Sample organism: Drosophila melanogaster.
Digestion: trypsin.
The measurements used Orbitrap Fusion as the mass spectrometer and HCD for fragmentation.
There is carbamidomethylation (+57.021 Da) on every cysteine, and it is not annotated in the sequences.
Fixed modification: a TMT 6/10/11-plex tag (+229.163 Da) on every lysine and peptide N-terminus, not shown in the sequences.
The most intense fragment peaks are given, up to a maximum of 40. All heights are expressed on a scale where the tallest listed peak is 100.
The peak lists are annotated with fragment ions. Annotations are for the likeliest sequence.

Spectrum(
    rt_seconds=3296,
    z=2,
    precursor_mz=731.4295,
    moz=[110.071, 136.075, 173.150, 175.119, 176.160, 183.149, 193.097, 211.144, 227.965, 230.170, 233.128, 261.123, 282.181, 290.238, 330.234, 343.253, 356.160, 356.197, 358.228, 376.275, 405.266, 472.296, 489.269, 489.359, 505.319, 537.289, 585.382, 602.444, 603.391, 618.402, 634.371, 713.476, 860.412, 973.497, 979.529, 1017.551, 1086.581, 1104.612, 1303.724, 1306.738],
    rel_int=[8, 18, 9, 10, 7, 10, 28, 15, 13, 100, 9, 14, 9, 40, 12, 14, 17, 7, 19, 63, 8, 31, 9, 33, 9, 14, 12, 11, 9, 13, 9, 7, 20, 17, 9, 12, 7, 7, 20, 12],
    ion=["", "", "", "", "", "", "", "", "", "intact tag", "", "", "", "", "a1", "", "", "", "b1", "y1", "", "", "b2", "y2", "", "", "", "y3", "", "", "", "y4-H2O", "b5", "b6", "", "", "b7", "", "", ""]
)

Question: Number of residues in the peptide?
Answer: It has 8 residues.

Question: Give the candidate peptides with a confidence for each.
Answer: QMNQELIK, firm

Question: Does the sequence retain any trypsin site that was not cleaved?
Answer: The peptide contains none.

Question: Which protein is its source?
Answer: D.melanogaster coding region cloned by GAL4 enhancer trap line (Chchd3, Q24269), residues 106 to 113.

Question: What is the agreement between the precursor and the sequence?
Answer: Using the theoretical m/z of 731.4286, one obtains an error of +1.2 ppm.

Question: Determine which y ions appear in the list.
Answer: y1, y2 and y3.